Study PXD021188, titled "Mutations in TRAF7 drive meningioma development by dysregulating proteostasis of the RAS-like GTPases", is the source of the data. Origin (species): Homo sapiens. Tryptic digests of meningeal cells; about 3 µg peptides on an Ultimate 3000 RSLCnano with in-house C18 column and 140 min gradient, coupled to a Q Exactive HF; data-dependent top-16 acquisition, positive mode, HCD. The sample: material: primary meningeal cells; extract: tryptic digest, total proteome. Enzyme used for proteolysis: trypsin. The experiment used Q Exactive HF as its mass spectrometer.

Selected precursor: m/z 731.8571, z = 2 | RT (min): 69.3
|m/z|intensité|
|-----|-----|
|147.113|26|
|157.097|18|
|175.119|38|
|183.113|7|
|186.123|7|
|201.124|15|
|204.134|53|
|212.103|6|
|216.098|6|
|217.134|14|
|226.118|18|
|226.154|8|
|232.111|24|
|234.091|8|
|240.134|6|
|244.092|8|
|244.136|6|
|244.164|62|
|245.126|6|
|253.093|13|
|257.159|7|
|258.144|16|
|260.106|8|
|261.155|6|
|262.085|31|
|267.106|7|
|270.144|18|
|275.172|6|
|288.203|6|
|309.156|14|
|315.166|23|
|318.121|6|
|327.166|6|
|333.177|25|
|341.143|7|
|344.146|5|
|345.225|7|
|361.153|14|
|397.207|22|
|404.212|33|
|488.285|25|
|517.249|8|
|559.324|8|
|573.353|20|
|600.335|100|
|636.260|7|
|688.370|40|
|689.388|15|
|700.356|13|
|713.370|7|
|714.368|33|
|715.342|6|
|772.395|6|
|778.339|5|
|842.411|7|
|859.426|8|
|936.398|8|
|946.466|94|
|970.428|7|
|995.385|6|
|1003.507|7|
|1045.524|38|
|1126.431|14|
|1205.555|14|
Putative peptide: GVTC[Carbamidomethyl]VSQMPVAEGK
Assignment confidence: very high, 99%
Close rivals: nothing close
Chemical formula: C60H103N17O21S2
Error: +2.8 ppm
Bonds covered: 10 of 13
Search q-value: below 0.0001
Protein's organism: Homo sapiens
Neutral mass: 1461.700 Da
Order not shown by the fragments: G1-V2, Q7-M8, P9-V10
Identified fragments: 147.113: y1, 157.097: b2, 183.113: internal VT-H2O, 186.123: y2-H2O, 201.124: internal VT, 204.134: y2, 216.098: internal SQ, 232.111: internal C[Carbamidomethyl]V-CO, 234.091: internal TC[Carbamidomethyl]-CO, 240.134: b3-H2O, 258.144: b3, 260.106: internal C[Carbamidomethyl]V, 262.085: internal TC[Carbamidomethyl], 315.166: y3-H2O, 333.177: y3, 361.153: internal VTC[Carbamidomethyl], 397.207: internal PVAE, 404.212: y4, 517.249: b5, 600.335: y6, 713.370: y7-H2O, 842.411: y8-NH3, 859.426: y8, 946.466: y9, 1045.524: y10, 1205.555: y11